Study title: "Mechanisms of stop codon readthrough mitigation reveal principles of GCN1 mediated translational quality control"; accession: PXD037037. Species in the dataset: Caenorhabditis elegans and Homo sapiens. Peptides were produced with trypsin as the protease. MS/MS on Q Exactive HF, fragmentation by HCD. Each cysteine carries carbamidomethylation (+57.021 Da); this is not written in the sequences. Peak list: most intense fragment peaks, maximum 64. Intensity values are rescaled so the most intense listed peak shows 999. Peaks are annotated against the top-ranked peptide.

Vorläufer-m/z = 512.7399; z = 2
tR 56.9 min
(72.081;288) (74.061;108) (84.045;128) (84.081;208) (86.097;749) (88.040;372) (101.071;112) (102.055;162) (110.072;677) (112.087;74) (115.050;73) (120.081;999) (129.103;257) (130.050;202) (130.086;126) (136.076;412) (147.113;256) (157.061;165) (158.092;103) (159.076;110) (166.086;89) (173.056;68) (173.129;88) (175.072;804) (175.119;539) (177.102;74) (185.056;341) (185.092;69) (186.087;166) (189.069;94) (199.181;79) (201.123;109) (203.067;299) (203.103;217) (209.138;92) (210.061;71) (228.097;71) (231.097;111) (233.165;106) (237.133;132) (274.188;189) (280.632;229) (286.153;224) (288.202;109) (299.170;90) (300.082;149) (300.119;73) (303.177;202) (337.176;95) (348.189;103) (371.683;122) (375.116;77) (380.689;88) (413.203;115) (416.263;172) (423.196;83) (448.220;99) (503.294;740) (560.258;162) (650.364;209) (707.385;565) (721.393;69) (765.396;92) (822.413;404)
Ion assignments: 175.119 is y1, 303.177 is y2, 416.263 is y3, 503.294 is y4, 650.364 is y5, 707.385 is y6, 822.413 is y7, 203.067 is b2, 375.116 is b4, 158.092 is y1-NH3, 286.153 is y2-NH3, 185.056 is b2-H2O, 300.082 is b3-H2O, 88.040 is a1, 175.072 is a2, 173.056 is internal-DG, 173.129 is internal-SI-CO, 201.123 is internal-SI, 84.045 is Q-NH3 immonium, 86.097 is L/I immonium, 101.071 is Q immonium, 112.087 is R-NH3 immonium, 120.081 is F immonium
What it could be:
1. DSDGFSIQR	99%
Modified residues: none
Calculated mass: 1023.4621 Da
Backbone bonds with an ion: 7 of 8
Source protein: Clc-like protein (nsy-4, Q9N419)
Organism: Caenorhabditis elegans
Residues whose order the peaks leave open: D1-S2